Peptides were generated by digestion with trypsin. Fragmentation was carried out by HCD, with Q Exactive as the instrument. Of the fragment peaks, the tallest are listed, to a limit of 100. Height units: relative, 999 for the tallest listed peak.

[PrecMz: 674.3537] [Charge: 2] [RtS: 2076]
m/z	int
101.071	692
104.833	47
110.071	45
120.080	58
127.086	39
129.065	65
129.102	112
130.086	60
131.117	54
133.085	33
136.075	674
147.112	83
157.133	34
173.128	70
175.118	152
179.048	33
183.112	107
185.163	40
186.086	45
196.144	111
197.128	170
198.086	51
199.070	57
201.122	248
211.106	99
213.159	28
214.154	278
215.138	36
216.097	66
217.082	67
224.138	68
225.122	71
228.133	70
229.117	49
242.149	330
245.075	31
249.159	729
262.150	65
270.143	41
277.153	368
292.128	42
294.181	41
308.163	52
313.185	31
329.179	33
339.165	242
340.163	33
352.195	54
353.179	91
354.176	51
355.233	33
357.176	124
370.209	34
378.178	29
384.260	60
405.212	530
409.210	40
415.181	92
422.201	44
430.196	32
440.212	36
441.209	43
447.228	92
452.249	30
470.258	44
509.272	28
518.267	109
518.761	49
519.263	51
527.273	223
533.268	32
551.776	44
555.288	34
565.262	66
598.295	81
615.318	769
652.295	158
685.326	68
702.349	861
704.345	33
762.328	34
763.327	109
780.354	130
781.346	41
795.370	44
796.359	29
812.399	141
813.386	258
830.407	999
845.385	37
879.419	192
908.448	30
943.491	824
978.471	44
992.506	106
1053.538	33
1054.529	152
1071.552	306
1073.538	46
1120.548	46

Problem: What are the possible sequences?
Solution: YLQIQSPAGQSR
Est. probability: 0.99

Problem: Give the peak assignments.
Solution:
101.071,imm(Q)
129.065,internal AG
136.075,imm(Y)
175.118,y_1
186.086,internal GQ
198.086,internal QS-H2O
214.154,internal LQ-CO
216.097,internal QS
242.149,internal LQ
249.159,a_2
262.150,y_2
277.153,b_2
308.163,y_6²⁺
329.179,internal IQS
354.176,internal PAGQ
355.233,internal LQI
370.209,internal QIQ
405.212,b_3
441.209,internal PAGQS
447.228,y_4
518.267,y_5
527.273,y_10-H2O²⁺
598.295,y_6-NH3
615.318,y_6
685.326,y_7-NH3
702.349,y_7
812.399,y_8-H2O
813.386,y_8-NH3
830.407,y_8
943.491,y_9
1053.538,y_10-H2O
1054.529,y_10-NH3
1071.552,y_10

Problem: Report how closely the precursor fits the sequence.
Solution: Taking 674.3544 as the calculated m/z, the error equals -1.0 ppm.

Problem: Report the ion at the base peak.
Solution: Peak m/z 830.407 -> y_8: the last 8 residues (QSPAGQSR), charge 1+.

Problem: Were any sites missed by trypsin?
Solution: Missed sites: 0.

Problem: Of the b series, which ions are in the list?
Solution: b2 and b3.